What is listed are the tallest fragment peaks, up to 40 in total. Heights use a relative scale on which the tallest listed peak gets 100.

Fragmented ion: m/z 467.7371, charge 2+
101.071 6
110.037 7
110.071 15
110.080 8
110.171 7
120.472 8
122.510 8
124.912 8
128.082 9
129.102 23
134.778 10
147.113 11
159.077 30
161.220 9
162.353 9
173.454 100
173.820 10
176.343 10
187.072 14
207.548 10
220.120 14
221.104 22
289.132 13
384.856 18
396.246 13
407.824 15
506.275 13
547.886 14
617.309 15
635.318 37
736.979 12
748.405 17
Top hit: DAIEAC[Carbamidomethyl]KK (very high, 98%)
Formula: C38H67N11O14S
Matched intensity: 31%
Backbone bonds with an ion: 4 of 7
From protein: Pseudaminic acid synthase (pseI, D5RFF8)
Protein positions: 321-328
Species: Fusobacterium nucleatum
Neutral mass: 933.460 Da
Order not shown by the fragments: D1-A2, A5-K7
Peaks accounted for: 635.318 = y5 | 159.077 = a2 | 129.102 = y1-H2O | 748.405 = y6 | 617.309 = y5-H2O | 187.072 = b2 | 506.275 = y4 | 147.113 = y1

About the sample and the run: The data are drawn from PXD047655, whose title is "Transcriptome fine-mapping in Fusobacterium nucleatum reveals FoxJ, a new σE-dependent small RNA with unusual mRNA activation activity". The sample material stems from Fusobacterium nucleatum subsp. nucleatum ATCC 23726. Experimental condition: strain: ATCC 23726; material: cells; genome: NZ_CP028109.1. Digested with trypsin. Precursors were fragmented using HCD; instrument: Orbitrap Fusion.